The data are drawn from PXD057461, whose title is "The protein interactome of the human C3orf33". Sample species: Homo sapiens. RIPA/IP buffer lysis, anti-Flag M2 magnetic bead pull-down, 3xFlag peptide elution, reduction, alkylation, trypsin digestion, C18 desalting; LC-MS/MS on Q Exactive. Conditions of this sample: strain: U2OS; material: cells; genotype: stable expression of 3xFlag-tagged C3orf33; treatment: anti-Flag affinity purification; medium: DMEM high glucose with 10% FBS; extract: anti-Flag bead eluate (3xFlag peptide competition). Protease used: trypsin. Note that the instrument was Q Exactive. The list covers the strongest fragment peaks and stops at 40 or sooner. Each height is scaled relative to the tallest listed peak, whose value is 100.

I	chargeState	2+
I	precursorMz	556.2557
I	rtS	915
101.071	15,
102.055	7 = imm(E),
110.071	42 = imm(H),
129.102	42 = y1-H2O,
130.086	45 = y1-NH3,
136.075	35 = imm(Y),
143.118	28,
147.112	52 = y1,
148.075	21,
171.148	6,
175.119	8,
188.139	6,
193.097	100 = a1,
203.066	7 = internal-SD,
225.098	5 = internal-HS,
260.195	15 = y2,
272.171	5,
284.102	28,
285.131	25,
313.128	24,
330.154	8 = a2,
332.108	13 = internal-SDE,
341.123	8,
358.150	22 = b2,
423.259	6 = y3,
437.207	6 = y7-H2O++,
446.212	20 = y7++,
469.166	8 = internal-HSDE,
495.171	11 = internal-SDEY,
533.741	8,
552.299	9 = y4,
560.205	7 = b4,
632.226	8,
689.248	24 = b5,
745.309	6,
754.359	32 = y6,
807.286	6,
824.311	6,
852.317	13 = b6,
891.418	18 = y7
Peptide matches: {"(cam)-YHSDEYIK": "highly likely, 85%", "anything else": "less likely, 15%"}
Modified residues: carbamidomethylation on the N-terminus; Elemental formula: C50H70N12O17; Precursor error: -1.2 ppm; Matched intensity: 73%; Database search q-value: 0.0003; Protein match: Histone deacetylase 2 (HDAC2, Q92769); Organism: Homo sapiens; Observed mass: 1110.497 Da; Stretches of unproven order: S3-D4